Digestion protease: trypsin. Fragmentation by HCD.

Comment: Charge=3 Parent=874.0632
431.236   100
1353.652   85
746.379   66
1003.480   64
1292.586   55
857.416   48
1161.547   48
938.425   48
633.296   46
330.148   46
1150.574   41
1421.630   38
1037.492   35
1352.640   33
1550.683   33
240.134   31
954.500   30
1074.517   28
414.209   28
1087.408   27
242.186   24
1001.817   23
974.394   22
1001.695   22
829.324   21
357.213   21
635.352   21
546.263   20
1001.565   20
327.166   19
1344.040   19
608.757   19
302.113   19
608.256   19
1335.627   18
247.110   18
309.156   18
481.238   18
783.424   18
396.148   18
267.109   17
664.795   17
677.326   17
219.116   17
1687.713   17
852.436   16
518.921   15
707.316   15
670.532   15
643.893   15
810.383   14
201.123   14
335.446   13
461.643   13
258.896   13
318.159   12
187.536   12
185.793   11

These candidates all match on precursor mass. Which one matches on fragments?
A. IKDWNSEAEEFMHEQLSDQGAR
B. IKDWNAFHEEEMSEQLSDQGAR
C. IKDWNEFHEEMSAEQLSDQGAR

C fits best. For the b and y ions, the match counts are 7 for A, 7 for B and 13 for C.

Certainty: very strong
Annotated peaks: y4 431.236; y7 746.379; y9 1003.480; y12 1292.586; y8-NH3 857.416; y11 1161.547; y6 633.296; y13 1421.630; y14 1550.683; y10 1074.517; y4-NH3 414.209; b2 242.186; b3 357.213; y5 546.263; int DW 302.113; int HEE 396.148; int HE 267.109; b10++ 664.795; int LS 201.123